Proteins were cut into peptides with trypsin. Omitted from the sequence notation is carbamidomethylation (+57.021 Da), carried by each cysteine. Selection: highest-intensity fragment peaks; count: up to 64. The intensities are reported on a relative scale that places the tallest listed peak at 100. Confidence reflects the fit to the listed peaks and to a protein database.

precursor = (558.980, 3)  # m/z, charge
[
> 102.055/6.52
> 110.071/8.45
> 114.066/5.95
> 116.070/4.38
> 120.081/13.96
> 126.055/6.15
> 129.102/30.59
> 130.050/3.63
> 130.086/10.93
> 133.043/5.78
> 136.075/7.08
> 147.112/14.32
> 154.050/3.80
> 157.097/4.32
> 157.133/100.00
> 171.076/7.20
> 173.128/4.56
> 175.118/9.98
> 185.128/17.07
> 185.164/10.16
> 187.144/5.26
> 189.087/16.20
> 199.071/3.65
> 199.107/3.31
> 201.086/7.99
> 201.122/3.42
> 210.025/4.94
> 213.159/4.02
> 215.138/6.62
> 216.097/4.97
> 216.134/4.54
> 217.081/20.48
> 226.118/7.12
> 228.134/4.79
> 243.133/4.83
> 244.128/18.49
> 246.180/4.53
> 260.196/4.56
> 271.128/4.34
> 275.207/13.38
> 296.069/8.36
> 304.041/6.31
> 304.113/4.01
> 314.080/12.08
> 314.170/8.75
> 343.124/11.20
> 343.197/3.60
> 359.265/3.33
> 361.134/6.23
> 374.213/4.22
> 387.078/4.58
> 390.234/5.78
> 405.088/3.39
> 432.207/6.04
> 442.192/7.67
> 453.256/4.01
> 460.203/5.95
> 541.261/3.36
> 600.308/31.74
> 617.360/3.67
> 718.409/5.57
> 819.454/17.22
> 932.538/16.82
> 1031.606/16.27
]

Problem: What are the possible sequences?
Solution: AISESGVVLTTNLDKK
Conf.: firm

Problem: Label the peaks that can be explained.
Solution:
mz,ion
102.055,imm(E)
129.102,y(1)-H2O+
130.086,y(1)-NH3+
147.112,y(1)+
157.133,a(2)+
185.128,b(2)+
226.118,internal SGV-H2O
244.128,internal SGV
275.207,y(2)+
304.113,internal SES
343.197,internal SGVV
361.134,internal SESG
390.234,y(3)+
617.360,y(5)+
718.409,y(6)+
819.454,y(7)+
932.538,y(8)+
1031.606,y(9)+

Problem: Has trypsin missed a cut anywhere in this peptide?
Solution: Cleavage did not occur after K15; the total is 1.